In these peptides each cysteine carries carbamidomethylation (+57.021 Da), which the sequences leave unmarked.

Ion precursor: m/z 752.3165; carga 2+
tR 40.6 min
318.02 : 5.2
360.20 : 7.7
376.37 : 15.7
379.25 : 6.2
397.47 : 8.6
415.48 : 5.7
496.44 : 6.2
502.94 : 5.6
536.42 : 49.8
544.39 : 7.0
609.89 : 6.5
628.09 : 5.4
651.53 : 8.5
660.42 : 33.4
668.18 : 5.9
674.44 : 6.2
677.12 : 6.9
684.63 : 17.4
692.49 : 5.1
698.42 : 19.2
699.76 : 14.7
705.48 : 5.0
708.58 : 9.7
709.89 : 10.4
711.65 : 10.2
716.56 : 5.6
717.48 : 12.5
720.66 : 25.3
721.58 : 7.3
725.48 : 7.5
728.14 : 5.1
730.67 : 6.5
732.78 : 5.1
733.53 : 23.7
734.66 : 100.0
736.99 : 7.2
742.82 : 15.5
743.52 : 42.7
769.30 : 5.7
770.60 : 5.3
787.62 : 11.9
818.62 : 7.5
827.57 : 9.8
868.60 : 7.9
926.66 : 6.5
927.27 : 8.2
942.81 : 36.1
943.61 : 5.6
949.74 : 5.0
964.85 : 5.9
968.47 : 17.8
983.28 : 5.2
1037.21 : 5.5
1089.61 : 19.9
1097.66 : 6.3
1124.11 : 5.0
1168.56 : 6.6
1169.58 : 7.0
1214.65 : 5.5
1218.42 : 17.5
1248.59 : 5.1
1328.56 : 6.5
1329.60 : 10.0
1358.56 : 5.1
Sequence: ALTEM[+15.9949]N[+0.9840]GAYCSNR, 99%
PTMs: oxidation on M5 and deamidation on N6 | Formula: C59H94N18O24S2 | Monoisotopic mass: 1502.6130 Da | Precursor mass error: +3.6 ppm | Share of listed intensity explained: 57%
Interpreted peaks: 734.66: b_7; 536.42: y_4; 743.52: p-H2O^2; 942.81: y_8; 660.42: y_11^2; 1089.61: y_9; 968.47: b_9; 1218.42: y_10; 376.37: y_3; 699.76: y_5; 717.48: b_7-NH3; 787.62: b_8-H2O; 1329.60: b_12; 827.57: y_7; 397.47: b_4-H2O; 651.53: y_11-H2O^2; 544.39: b_5-H2O; 609.89: y_10^2; 415.48: b_4; 716.56: b_7-H2O; 943.61: y_8 isotope; 770.60: y_6

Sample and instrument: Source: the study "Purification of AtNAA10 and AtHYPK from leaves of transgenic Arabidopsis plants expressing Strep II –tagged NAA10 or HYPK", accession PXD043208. Derived from Arabidopsis thaliana. The sample: material: leaf; time: 6 weeks after germination; medium: soil, short-day; extract: Strep-Tactin XT affinity pull-down eluate. Proteolysis: trypsin. Acquired on Q Exactive HF with CID. Fragment m/z values are accurate only to about 0.5.